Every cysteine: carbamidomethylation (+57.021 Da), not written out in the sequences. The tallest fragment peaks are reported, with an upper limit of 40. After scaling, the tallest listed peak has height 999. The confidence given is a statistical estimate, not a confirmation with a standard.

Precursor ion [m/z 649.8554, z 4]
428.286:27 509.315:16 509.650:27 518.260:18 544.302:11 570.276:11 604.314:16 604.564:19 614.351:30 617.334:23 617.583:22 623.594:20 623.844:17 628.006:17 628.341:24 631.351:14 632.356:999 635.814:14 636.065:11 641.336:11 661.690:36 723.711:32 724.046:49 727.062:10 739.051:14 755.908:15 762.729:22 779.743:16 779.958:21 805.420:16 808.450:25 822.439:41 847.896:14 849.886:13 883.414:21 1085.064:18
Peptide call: KKLGIAPIVM[Oxidation]SAGELESGNAGEPAKL [tentative, 60%]
Neutral mass: 2595.392 Da
Peak assignments:
mz,ion
428.286,y4
614.351,y6
661.690,b20^3
723.711,b22^3
724.046,b22^3 13C
779.743,b24^3
822.439,b25^3
1085.064,b22^2

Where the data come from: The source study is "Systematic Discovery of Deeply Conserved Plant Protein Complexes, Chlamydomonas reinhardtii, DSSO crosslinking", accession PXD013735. The specimen is from Chlamydomonas reinhardtii. Sample conditions: run type: fraction series; strain: UTEX 90; material: whole-cell native extract; treatment: DSSO crosslinking (0.5 mM, 1 hour); extract: size exclusion chromatography fraction of native extract; fraction: SEC fraction 6. Protease: chymotrypsin. The mass spectrometer used was Orbitrap Fusion Lumos, with CID as the fragmentation method.